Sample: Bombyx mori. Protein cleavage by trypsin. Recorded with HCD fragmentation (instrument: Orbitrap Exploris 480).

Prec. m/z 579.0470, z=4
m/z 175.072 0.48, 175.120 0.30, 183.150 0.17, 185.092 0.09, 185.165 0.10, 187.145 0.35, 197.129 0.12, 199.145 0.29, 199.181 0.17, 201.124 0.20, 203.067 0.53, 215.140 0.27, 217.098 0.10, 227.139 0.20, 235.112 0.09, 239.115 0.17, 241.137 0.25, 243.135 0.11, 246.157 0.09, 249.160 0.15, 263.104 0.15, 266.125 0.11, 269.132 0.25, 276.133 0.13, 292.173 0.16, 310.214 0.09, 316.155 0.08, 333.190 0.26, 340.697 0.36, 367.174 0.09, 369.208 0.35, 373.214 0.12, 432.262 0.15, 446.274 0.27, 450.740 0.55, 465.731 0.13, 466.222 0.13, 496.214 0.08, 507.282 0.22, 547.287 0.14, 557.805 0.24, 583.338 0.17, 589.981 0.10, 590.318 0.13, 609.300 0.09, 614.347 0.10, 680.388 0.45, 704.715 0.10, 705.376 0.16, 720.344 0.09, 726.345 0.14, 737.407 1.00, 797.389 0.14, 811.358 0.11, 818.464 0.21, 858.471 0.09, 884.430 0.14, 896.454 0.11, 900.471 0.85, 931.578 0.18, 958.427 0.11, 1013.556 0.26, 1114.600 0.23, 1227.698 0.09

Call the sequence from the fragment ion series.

Converting the precursor at m/z 579.0470 (4+) to neutral mass gives 2312.159 Da.

Stepping through the y ions from the C-terminus, beginning from water plus a proton (19.018):
y1 175.120: +156.102 = R
y2 246.157: +71.037 = A
y3 333.190: +87.033 = S
y4 446.274: +113.084 = L/I
y5 583.338: +137.064 = H
y6 680.388: +97.050 = P
y7 737.407: +57.019 = G
y8 900.471: +163.064 = Y
y9 1013.556: +113.085 = L/I
y10 1114.600: +101.044 = T
y11 1227.698: +113.098 = L/I
Whole peptide (MH+) minus the last y ion: 1085.47 = a stretch of undetermined residues

b ladder from the N-terminus, baseline proton = 1.007:
b2 203.067: +202.060 = a gap consistent with A + M, or D + S
b3 316.155: +113.088 = L/I
b 811.358: +495.203 = a stretch of undetermined residues
b 958.427: +147.069 = F

Between the cleavages of b 958.427 and y 1227.698, by the precursor mass: 128.05 = Q

Together the steps give [202.060]L[495.203]FQLTLYGPHLSAR, with each open stretch written as its mass. L = Leu or Ile.

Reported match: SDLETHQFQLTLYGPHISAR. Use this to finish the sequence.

- SD: calculated 202.059, observed 202.060
- ETHQ: calculated 495.208, observed 495.203
The whole peptide comes to 2312.155 Da, against 2312.159 measured.

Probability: 99%
Fragment matches: 175.120 y1 | 246.157 y2 | 333.190 y3 | 446.274 y4 | 583.338 y5 | 292.173 y5^2+ | 680.388 y6 | 340.697 y6^2+ | 737.407 y7 | 369.208 y7^2+ | 900.471 y8 | 450.740 y8^2+ | 1013.556 y9 | 507.282 y9^2+ | 1114.600 y10 | 557.805 y10^2+ | 1227.698 y11 | 614.347 y11^2+ | 589.981 y15^3+ | 203.067 b2 | 316.155 b3 | 811.358 b7 | 958.427 b8 | 175.072 a2 | 187.145 internal LT-28 | 197.129 internal LT-18 | 201.124 internal IS | 215.140 internal LT | 239.115 internal TH | 243.135 internal LE | 266.125 internal HQ | 276.133 internal QF | 367.174 internal THQ | 496.214 internal ETHQ | 590.318 y15^3+ isotope